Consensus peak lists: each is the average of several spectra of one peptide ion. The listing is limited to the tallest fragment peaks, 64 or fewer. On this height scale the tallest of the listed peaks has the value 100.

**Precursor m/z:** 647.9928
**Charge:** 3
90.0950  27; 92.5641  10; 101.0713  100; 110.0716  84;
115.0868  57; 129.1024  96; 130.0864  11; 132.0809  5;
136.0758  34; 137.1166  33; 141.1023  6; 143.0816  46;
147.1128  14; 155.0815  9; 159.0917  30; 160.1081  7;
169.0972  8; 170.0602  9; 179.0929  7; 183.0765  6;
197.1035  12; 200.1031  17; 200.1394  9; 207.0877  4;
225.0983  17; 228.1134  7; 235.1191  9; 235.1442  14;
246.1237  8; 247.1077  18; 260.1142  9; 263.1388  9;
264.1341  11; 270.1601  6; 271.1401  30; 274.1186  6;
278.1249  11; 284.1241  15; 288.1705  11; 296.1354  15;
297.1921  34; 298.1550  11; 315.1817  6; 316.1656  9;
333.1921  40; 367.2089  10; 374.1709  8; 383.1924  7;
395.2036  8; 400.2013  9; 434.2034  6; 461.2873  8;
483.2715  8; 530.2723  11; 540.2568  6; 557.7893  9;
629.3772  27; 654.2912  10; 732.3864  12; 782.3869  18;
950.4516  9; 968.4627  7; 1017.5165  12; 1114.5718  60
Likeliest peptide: AAQYVASHPGEVCPAKWK
Confidence in the match: high
Modified residues: none | Formula: C88H132N24O24S | Explained intensity: 77% | Bond coverage: 10 of 17 | Protein: Alkyl hydroperoxide reductase C (ahpC, P0AE08) | Position in protein: 154-171 | Residues whose order the peaks leave open: V5-H8, G10-V12, P14-A15
Peak identities:
| m/z | ion |
|---|---|
| 101.0713 | immonium Q |
| 129.1024 | y1-18 |
| 110.0716 | immonium H |
| 1114.5718 | y10 |
| 115.0868 | a2 |
| 143.0816 | b2 |
| 333.1921 | y2 |
| 136.0758 | immonium Y |
| 297.1921 | internal PAK |
| 271.1401 | b3 |
| 159.0917 | immonium W |
| 629.3772 | y5 |
| 200.1031 | internal AQ |
| 225.0983 | internal SH |
| 284.1241 | internal PGE |
| 296.1354 | internal ASH |
| 147.1128 | y1 |
| 235.1442 | internal YV-28 |
| 1017.5165 | y9 |
| 732.3864 | y6 |
| 197.1035 | internal SH-28 |
| 278.1249 | internal ASH-18 |
| 130.0864 | y1-17 |
| 316.1656 | y2-17 |
| 263.1388 | internal YV |
| 557.7893 | y10^2 |
| 200.1394 | internal AK |
| 155.0815 | internal PG |
| 235.1191 | internal HP |
| 400.2013 | internal CPAK |
| 395.2036 | internal VASH |
| 169.0972 | internal PA |
| 461.2873 | y3 |
| 483.2715 | internal PAKW |
| 383.1924 | internal PGEV |
| 434.2034 | b4 |
| 315.1817 | y2-18 |
| 141.1023 | internal PA-28 |
| 207.0877 | internal SH-18 |

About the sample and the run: The specimen is from Escherichia coli. Fragmentation was done with HCD.